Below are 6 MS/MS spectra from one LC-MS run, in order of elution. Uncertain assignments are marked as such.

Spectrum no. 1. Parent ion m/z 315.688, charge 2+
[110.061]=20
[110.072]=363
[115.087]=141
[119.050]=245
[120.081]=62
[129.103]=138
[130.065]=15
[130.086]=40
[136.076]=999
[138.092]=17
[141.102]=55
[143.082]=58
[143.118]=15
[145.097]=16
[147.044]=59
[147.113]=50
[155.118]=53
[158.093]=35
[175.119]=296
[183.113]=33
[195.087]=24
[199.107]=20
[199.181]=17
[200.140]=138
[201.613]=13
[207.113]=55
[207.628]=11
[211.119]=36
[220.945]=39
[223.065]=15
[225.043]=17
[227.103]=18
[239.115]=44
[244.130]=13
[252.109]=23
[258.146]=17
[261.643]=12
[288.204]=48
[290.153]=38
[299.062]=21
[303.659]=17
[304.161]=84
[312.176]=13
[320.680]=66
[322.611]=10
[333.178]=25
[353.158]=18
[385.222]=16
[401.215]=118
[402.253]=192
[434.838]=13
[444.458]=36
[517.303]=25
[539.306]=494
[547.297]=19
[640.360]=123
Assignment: none found

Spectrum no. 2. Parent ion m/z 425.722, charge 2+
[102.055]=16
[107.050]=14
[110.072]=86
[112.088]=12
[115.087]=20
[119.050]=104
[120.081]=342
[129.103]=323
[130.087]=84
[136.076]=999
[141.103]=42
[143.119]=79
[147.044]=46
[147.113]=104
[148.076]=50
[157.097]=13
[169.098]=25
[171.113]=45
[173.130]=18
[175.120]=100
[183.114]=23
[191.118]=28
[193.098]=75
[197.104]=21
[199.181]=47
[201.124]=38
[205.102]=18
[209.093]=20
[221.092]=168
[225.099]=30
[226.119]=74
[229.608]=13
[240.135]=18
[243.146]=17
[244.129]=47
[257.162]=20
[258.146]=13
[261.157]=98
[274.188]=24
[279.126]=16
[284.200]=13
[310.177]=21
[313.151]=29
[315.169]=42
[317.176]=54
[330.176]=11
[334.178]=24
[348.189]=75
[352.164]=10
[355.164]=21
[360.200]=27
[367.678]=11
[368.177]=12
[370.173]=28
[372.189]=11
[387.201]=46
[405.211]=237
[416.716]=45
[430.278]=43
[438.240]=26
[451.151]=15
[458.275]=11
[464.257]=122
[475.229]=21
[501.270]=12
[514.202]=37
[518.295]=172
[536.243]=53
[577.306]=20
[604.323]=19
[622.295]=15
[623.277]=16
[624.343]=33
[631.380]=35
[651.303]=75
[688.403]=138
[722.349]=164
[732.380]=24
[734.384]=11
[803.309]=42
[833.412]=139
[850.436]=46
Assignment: KEFGQNK
Conf.: 0.40
Runners-up: KDSELMK - 0.10
Annotation for the leading candidate:
ion	m/z
immonium E	102.06
immonium F	120.08
y(1)-H2O	129.10
y(1)-NH3	130.09
y(1)	147.11
b(2)-H2O	240.14
y(2)-H2O	243.15
y(2)-NH3	244.13
b(2)	258.15
y(2)	261.16
y(3)-NH3	372.19
b(3)-H2O	387.20
b(3)	405.21
precursor-H2O++	416.72
y(6)	722.35
Probably mixed in: YGLLGSNK (2+), giving b(2) 221.09, b(3) 334.18, y(3) 348.19, y(5) 518.30, y(6) 631.38, y(7) 688.40

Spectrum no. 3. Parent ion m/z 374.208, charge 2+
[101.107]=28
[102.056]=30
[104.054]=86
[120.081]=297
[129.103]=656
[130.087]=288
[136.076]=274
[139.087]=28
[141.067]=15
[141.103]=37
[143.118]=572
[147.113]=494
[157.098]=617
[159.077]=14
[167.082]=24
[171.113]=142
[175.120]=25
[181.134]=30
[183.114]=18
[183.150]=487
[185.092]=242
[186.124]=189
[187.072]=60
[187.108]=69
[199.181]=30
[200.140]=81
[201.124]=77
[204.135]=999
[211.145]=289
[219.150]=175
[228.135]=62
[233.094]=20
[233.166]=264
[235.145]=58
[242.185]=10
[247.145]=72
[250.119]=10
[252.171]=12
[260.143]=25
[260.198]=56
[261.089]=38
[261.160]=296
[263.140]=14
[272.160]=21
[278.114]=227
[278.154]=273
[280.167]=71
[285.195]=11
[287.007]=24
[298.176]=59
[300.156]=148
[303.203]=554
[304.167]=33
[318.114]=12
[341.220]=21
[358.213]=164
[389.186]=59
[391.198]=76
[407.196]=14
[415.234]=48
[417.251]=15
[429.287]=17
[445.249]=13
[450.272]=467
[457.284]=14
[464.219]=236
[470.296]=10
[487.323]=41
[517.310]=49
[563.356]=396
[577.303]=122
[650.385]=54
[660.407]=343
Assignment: GLIGEMK
Conf.: 0.85
Runners-up: none in contention
Calculated monoisotopic mass: 746.3997 Da; Bonds covered: 5 of 6; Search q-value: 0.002
Annotation:
ion	m/z
immonium K	101.11
immonium E	102.06
immonium M	104.05
y(1)-H2O	129.10
y(1)-NH3	130.09
a(2)	143.12
y(1)	147.11
b(2)	171.11
y(2)-H2O	260.14
y(2)	278.15
internal-IGE	300.16
internal-GEM	318.11
b(4)	341.22
y(3)-H2O	389.19
y(3)	407.20
y(4)	464.22
y(5)	577.30
Probably mixed in: SPLFVGK (2+), giving b(2) 185.09, y(2) 204.14, b(3) 298.18, y(3) 303.20, y(4) 450.27, y(5) 563.36, y(6) 660.41

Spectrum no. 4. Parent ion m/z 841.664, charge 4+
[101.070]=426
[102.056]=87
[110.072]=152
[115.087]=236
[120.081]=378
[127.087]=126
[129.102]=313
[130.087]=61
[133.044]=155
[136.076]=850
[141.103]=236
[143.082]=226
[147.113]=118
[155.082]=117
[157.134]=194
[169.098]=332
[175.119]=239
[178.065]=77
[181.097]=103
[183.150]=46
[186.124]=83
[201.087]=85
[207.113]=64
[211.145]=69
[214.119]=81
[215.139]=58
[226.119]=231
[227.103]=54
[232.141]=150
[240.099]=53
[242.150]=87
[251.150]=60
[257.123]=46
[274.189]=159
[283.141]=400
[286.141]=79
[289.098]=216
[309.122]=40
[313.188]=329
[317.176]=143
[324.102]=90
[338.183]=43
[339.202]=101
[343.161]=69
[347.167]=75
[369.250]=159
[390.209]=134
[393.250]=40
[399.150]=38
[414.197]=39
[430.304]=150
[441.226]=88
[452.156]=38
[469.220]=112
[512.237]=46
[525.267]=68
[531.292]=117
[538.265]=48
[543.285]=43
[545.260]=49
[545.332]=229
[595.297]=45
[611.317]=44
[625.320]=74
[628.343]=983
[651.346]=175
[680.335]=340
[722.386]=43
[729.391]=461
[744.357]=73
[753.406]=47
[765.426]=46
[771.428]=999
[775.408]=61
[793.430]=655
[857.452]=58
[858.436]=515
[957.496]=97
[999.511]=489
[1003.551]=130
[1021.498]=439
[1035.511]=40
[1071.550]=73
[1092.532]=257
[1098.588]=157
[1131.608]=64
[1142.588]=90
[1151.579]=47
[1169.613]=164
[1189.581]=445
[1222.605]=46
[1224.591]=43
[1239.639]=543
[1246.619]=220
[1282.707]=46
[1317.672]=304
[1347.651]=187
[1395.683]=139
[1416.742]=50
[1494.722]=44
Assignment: not identified
A peptide near this m/z would explain some peaks: AAAESLHIPLQEGVYC(+57.02)QFTGPAYETPQEVR (4+), giving b(2) 143.08, y(1) 175.12, b(3) 214.12, y(2) 274.19, b(4) 343.16, y(4) 531.29, y(5) 628.34, b(7) 680.34, y(6) 729.39, y(7) 858.44, b(10) 1003.55, y(8) 1021.50, y(9) 1092.53, b(11) 1131.61, y(10) 1189.58, b(13) 1317.67, y(12) 1347.65, b(14) 1416.74, y(13) 1494.72

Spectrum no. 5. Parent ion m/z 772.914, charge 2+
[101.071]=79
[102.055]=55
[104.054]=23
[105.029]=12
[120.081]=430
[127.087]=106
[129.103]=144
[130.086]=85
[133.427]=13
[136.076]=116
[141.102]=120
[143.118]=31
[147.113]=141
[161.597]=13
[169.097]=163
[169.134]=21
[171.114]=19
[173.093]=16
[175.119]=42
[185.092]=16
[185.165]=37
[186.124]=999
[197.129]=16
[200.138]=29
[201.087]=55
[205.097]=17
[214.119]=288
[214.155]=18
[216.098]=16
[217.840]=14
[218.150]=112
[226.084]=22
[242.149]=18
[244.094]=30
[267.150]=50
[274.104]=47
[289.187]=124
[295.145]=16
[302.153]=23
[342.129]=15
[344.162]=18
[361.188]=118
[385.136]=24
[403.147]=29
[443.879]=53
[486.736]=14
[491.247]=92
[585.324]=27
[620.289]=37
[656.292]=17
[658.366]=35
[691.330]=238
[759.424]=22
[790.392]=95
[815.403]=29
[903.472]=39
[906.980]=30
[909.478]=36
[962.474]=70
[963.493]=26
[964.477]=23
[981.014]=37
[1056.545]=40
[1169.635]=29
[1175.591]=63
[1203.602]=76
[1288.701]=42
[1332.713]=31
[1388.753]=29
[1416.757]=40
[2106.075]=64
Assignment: no confident match
A peptide near this m/z would explain some peaks: NVFFGIRPEDLQLVAESDAAK (3+), giving y(1) 147.11, b(2) 214.12, y(2) 218.15, y(3) 289.19, b(3) 361.19, y(5) 491.25, y(6) 620.29, y(7) 691.33, y(8) 790.39, y(9) 903.47, b(10) 1175.59, y(19) 2106.08

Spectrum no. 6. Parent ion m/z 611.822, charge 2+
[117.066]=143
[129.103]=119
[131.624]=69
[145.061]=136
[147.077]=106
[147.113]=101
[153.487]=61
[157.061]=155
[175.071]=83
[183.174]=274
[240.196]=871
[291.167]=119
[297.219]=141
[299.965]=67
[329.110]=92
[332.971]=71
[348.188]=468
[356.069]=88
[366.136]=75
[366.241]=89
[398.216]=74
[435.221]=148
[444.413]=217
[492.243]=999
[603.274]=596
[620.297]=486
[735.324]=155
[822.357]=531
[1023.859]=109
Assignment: unknown

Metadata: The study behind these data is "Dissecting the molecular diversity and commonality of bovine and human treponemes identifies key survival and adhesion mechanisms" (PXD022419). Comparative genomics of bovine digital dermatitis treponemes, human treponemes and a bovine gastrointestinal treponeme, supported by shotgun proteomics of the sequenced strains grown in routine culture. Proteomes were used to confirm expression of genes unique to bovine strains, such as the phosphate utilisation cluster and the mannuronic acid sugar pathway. Sample details: material: cell pellet. Digestion enzyme: trypsin. The mass spectrometer was Q Exactive.